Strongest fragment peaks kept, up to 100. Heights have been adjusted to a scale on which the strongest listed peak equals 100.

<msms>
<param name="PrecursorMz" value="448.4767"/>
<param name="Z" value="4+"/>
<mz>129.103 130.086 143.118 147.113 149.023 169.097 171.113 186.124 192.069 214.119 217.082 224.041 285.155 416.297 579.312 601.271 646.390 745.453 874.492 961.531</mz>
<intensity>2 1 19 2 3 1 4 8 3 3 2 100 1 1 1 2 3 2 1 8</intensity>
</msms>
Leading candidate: SRNDQVATDMHLYLK
Certainty: 60%
Close rivals: none found
Peak assignments: 601.271 b5+; 129.103 y1-H2O+; 147.113 y1+; 130.086 y1-NH3+

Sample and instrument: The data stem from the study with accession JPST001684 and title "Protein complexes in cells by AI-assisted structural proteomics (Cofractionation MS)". Material from Bacillus subtilis subsp. subtilis str. 168 was analysed. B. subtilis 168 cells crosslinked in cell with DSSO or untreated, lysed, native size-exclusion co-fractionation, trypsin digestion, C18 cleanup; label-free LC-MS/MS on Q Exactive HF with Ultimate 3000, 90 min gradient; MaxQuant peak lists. Experimental condition: strain: 168. Proteolysis was carried out with trypsin.